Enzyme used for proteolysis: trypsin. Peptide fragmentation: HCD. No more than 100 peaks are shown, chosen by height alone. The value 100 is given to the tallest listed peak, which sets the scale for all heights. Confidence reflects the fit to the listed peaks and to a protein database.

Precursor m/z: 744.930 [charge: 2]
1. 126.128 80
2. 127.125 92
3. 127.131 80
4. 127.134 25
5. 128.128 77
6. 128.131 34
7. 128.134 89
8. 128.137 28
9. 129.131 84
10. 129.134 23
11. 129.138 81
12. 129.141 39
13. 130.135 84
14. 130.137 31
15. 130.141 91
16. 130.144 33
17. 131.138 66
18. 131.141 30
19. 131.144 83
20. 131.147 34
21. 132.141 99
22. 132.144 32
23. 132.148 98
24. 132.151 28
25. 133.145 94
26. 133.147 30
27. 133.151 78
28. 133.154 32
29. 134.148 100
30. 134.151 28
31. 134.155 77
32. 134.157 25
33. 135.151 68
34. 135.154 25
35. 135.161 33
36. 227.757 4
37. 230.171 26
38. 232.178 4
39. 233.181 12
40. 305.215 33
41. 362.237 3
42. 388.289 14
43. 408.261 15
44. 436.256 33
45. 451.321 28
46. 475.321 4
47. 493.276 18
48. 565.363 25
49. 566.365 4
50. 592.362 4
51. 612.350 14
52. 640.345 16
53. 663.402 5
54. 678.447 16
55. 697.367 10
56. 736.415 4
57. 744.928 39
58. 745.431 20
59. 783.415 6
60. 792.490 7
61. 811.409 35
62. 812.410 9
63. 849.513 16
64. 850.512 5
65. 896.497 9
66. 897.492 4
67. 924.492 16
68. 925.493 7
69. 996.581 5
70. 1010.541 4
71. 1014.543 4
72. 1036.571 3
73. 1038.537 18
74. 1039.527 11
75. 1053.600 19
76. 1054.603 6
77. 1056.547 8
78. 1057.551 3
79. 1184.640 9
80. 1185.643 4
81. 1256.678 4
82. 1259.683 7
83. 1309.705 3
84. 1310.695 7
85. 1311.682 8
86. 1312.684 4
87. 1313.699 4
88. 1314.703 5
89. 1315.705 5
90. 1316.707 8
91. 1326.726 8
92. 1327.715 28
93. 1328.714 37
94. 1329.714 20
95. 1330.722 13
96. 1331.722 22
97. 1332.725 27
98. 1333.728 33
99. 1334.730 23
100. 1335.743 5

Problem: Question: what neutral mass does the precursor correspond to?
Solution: Take the m/z, subtract 1.00728, multiply what remains by 2, and you get 1487.845 Da.

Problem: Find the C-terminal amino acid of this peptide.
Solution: Lysine, written K.

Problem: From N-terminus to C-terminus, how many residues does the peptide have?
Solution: Number of residues: 8.

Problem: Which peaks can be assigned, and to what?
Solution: 126.13 is reporter; 127.13 is reporter; 127.13 is reporter; 127.13 is reporter; 128.13 is reporter; 128.13 is reporter; 128.13 is reporter; 128.14 is reporter; 129.13 is reporter; 129.13 is reporter; 129.14 is reporter; 129.14 is reporter; 130.14 is reporter; 130.14 is reporter; 130.14 is reporter; 130.14 is reporter; 131.14 is reporter; 131.14 is reporter; 131.14 is reporter; 131.15 is reporter; 132.14 is reporter; 132.14 is reporter; 132.15 is reporter; 132.15 is reporter; 133.15 is reporter; 133.15 is reporter; 133.15 is reporter; 133.15 is reporter; 134.15 is reporter; 134.15 is reporter; 134.16 is reporter; 134.16 is reporter; 135.15 is reporter; 135.15 is reporter; 135.16 is reporter; 305.22 is intact tag; 408.26 is a1+; 436.26 is b1+; 451.32 is y1+; 493.28 is b2+; 565.36 is y2+; 566.37 is y2+ isotope; 612.35 is a3+; 640.35 is b3+; 678.45 is y3+; 697.37 is b4+; 736.42 is parent-NH3++; 744.93 is parent++; 745.43 is parent++ isotope; 783.42 is a5+; 792.49 is y4+; 811.41 is b5+; 812.41 is b5+ isotope; 849.51 is y5+; 850.51 is y5+ isotope; 896.50 is a6+; 897.49 is a6+ isotope; 924.49 is b6+; 925.49 is b6+ isotope; 996.58 is y6+; 1010.54 is a7+; 1036.57 is y7-NH3+; 1038.54 is b7+; 1053.60 is y7+; 1054.60 is y7+ isotope

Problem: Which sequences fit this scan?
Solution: (tmtpro)-MGFGNLNK(tmtpro) (prob. 99%)